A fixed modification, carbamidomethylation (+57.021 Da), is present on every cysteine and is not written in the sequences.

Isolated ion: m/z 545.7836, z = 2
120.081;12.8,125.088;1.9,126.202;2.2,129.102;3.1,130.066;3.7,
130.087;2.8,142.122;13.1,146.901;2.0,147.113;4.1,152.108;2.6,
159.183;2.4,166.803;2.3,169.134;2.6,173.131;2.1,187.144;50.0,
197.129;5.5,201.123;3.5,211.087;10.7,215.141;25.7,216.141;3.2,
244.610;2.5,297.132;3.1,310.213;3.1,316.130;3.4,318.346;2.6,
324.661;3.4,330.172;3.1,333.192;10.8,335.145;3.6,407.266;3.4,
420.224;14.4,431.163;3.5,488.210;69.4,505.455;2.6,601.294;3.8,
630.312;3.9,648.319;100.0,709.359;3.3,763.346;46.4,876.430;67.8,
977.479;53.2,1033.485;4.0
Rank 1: ITIDPMSWK
Estimated confidence: 0.99
Could also be: none in contention
Share of listed intensity explained: 70%
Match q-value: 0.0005
Protein match: Protein bark beetle isoform X1 (LOC113497470, A0A7E5VX16)
Species: Trichoplusia ni
Observed mass: 1089.553 Da
What each peak is: {"y(5)": 648.32, "y(7)": 876.43, "y(8)": 977.48, "a(2)": 187.14, "y(6)": 763.35, "b(2)": 215.14, "y(3)": 420.22, "y(2)": 333.19, "b(2)-H2O": 197.13, "y(1)": 147.11, "y(5)-H2O": 630.31, "int DPMS": 431.16, "y(5)^2": 324.66, "y(1)-H2O": 129.10, "b(3)-H2O": 310.21, "y(1)-NH3": 130.09}

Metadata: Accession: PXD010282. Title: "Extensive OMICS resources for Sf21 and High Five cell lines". Species in the dataset: Spodoptera frugiperda and Trichoplusia ni. Conditions of this sample: strain: High Five; material: cells; extract: tryptic peptides, high pH reversed-phase prefractionated; method: MaxQuant Andromeda peak list, HCD FTMS. Digestion enzyme: trypsin. Peaks come from MaxQuant's processed lists, in which most multiply charged fragments are given as 1+.